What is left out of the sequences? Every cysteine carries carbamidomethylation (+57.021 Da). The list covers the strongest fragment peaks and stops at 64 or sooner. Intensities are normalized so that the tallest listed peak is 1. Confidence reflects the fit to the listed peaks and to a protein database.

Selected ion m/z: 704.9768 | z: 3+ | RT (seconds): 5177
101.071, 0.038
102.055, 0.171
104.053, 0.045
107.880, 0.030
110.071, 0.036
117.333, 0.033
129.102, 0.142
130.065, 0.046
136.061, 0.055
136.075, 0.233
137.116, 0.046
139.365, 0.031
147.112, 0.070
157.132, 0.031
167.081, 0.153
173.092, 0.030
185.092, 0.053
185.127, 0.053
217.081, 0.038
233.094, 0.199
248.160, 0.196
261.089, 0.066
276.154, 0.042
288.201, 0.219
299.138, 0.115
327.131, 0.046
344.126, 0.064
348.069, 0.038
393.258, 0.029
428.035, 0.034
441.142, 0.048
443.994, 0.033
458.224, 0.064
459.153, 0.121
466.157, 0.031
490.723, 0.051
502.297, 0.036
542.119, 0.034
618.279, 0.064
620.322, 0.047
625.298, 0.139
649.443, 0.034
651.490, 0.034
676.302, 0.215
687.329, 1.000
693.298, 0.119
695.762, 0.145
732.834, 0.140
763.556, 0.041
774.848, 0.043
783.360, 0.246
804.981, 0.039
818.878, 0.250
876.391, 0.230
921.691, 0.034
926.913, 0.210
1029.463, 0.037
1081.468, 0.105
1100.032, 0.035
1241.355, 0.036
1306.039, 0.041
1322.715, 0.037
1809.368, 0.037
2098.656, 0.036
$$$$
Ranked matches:
- EMTDATNEEETEIKEDTK	0.90
Molecular formula: C84H137N21O40S
Precursor error: +1.6 ppm
Explained intensity: 38%
Organism: Homo sapiens
Residues whose order the peaks leave open: E1-M2, N7-I13, K14-D16
Peak annotations: y1 at 147.11, y2 at 248.16, y5 at 620.32, y12^2 at 732.83, y13^2 at 783.36, y14^2 at 818.88, y15^2 at 876.39, y16^2 at 926.91, y16^3 at 618.28, b2 at 261.09, y1-H2O at 129.10, y3-H2O^2 at 173.09, y13-NH3^2 at 774.85, b3-H2O at 344.13, b4-H2O at 459.15, a1 at 102.06, a2 at 233.09, imm M at 104.05

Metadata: The specimen is from Homo sapiens. The sample: material: cells; strain: 143B.TK- and its rho0 derivative (mixed); method: SILAC labelling, Q Exactive; silac mix: rho0 cells versus parental 143B.TK- cells; fraction: pH 3. The protease here was trypsin. Ion dissociation was performed by HCD.